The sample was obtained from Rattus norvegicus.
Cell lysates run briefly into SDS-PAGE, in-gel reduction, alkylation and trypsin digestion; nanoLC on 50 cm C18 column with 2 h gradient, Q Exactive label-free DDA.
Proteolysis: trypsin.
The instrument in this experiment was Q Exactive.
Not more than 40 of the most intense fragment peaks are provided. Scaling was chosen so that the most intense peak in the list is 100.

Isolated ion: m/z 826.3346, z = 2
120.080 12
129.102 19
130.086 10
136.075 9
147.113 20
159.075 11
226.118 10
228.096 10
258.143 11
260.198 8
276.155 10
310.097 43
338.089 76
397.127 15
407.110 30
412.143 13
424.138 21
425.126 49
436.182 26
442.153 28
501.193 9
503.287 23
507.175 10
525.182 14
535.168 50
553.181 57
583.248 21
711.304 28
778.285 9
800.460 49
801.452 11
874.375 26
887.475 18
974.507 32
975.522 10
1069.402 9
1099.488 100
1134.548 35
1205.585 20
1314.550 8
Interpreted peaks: imm F (120.08); y1-H2O (129.10); y1-NH3 (130.09); imm Y (136.08); y1 (147.11); internal QP (226.12); y2-H2O (258.14); y2 (276.16); a3 (310.10); b3 (338.09); a4 (397.13); b4-H2O (407.11); b4 (425.13); y3 (436.18); a5 (525.18); b5-H2O (535.17); b5 (553.18); y4 (583.25); y6 (711.30); b7 (778.29); y7 (874.38); b10 (1069.40); y9 (1099.49); y11 (1314.55)
Top candidate: C[+39.9949]GHSQPQYGAFC[+57.0215]EK [0.70]; or none of these [0.30]